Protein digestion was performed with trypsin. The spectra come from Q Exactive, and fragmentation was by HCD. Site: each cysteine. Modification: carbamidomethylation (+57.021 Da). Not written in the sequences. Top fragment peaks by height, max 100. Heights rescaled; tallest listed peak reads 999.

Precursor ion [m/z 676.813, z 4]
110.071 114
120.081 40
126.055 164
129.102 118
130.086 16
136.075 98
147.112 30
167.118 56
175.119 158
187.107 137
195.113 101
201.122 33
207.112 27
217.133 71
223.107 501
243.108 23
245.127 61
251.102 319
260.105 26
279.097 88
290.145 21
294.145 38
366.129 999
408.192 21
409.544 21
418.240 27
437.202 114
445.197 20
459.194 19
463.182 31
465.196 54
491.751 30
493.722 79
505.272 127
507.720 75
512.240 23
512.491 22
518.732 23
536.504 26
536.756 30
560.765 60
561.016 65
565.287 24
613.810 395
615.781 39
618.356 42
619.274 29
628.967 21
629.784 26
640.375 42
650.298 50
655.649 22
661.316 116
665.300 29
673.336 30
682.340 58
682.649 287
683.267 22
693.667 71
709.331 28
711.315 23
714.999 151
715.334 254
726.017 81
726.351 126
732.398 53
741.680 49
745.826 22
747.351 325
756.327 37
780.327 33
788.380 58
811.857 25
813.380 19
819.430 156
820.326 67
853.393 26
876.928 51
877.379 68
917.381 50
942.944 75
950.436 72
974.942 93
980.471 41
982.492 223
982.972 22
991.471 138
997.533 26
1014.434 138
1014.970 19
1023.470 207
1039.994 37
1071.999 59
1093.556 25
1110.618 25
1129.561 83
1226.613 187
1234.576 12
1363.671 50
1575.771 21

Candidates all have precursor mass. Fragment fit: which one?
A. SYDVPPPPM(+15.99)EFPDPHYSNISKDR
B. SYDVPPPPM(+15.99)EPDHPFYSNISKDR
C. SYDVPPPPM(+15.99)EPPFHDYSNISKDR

Candidate B: SYDVPPPPM(+15.99)EPDHPFYSNISKDR.

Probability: 99%
Labelled peaks: 110.071 imm H, 120.081 imm F, 136.075 imm Y, 167.118 int. PP-CO, 175.119 y1, 195.113 int. PP, 201.122 int. IS, 217.133 int. PF-CO, 223.107 a2, 245.127 int. PF, 251.102 b2, 279.097 int. YD, 290.145 y2, 366.129 b3, 408.192 int. PFY, 409.544 y10(3+), 418.240 y3, 437.202 a4, 465.196 b4, 491.751 y8(2+), 505.272 y4, 565.287 y9(2+), 613.810 y10(2+), 618.356 y5, 650.298 y16(3+), 673.336 y11-H2O(2+), 682.340 y11(2+), 682.649 y17(3+), 683.267 int. PPM(+15.99)EPD, 714.999 y18(3+), 715.334 y18(3+) isotope, 732.398 y6, 747.351 y19(3+), 788.380 y13(2+), 819.430 y7, 942.944 y16-CH4SO(2+), 974.942 y16(2+), 982.492 y8, 991.471 y17-CH4SO(2+), 1023.470 y17(2+), 1039.994 y18-CH4SO(2+), 1071.999 y18(2+), 1129.561 y9, 1226.613 y10, 1363.671 y11